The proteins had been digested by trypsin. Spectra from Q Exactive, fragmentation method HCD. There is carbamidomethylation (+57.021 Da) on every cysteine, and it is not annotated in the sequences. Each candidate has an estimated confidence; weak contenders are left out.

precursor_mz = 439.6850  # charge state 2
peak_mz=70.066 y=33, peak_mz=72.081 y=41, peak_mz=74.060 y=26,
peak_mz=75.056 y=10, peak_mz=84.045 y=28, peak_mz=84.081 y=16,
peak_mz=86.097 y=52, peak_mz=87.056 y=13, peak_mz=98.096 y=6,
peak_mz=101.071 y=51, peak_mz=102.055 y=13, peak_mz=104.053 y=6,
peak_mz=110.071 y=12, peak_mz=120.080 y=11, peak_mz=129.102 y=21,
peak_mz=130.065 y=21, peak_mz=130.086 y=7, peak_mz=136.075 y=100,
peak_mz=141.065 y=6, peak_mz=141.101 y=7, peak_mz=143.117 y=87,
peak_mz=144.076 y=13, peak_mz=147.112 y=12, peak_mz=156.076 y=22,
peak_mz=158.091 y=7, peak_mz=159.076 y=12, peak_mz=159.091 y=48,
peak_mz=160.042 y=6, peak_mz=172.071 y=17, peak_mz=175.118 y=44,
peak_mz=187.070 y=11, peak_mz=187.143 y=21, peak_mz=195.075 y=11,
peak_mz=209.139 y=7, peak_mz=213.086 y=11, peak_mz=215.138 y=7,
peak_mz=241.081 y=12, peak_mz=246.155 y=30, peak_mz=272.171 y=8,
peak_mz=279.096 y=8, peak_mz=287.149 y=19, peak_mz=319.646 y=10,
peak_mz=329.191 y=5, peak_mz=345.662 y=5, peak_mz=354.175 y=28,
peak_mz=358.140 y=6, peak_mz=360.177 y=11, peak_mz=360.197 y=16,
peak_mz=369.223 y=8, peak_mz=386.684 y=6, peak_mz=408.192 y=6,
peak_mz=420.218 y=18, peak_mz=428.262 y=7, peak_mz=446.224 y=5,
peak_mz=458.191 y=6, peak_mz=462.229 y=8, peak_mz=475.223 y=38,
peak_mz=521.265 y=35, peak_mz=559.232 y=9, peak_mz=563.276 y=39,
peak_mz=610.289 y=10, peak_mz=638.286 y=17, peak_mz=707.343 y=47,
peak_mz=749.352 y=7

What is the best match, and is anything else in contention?
1. (pyro)-QEYDNAR - high

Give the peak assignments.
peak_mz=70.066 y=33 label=unknown, peak_mz=72.081 y=41 label=unknown, peak_mz=74.060 y=26 label=unknown,
peak_mz=75.056 y=10 label=unknown, peak_mz=84.045 y=28 label=a1, peak_mz=84.081 y=16 label=unknown,
peak_mz=86.097 y=52 label=unknown, peak_mz=87.056 y=13 label=imm. N, peak_mz=98.096 y=6 label=unknown,
peak_mz=101.071 y=51 label=imm. Q, peak_mz=102.055 y=13 label=imm. E, peak_mz=104.053 y=6 label=unknown,
peak_mz=110.071 y=12 label=unknown, peak_mz=120.080 y=11 label=unknown, peak_mz=129.102 y=21 label=unknown,
peak_mz=130.065 y=21 label=unknown, peak_mz=130.086 y=7 label=unknown, peak_mz=136.075 y=100 label=imm. Y,
peak_mz=141.065 y=6 label=unknown, peak_mz=141.101 y=7 label=unknown, peak_mz=143.117 y=87 label=unknown,
peak_mz=144.076 y=13 label=unknown, peak_mz=147.112 y=12 label=unknown, peak_mz=156.076 y=22 label=unknown,
peak_mz=158.091 y=7 label=y1-NH3, peak_mz=159.076 y=12 label=unknown, peak_mz=159.091 y=48 label=unknown,
peak_mz=160.042 y=6 label=unknown, peak_mz=172.071 y=17 label=unknown, peak_mz=175.118 y=44 label=y1,
peak_mz=187.070 y=11 label=unknown, peak_mz=187.143 y=21 label=unknown, peak_mz=195.075 y=11 label=unknown,
peak_mz=209.139 y=7 label=unknown, peak_mz=213.086 y=11 label=a2, peak_mz=215.138 y=7 label=unknown,
peak_mz=241.081 y=12 label=b2, peak_mz=246.155 y=30 label=y2, peak_mz=272.171 y=8 label=unknown,
peak_mz=279.096 y=8 label=unknown, peak_mz=287.149 y=19 label=unknown, peak_mz=319.646 y=10 label=y5++,
peak_mz=329.191 y=5 label=unknown, peak_mz=345.662 y=5 label=unknown, peak_mz=354.175 y=28 label=unknown,
peak_mz=358.140 y=6 label=unknown, peak_mz=360.177 y=11 label=unknown, peak_mz=360.197 y=16 label=y3,
peak_mz=369.223 y=8 label=unknown, peak_mz=386.684 y=6 label=unknown, peak_mz=408.192 y=6 label=unknown,
peak_mz=420.218 y=18 label=unknown, peak_mz=428.262 y=7 label=unknown, peak_mz=446.224 y=5 label=unknown,
peak_mz=458.191 y=6 label=unknown, peak_mz=462.229 y=8 label=unknown, peak_mz=475.223 y=38 label=y4,
peak_mz=521.265 y=35 label=unknown, peak_mz=559.232 y=9 label=unknown, peak_mz=563.276 y=39 label=unknown,
peak_mz=610.289 y=10 label=unknown, peak_mz=638.286 y=17 label=y5, peak_mz=707.343 y=47 label=unknown,
peak_mz=749.352 y=7 label=unknown

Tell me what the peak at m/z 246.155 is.
m/z 246.155 represents y2, namely the last 2 residues (AR), charge 1+.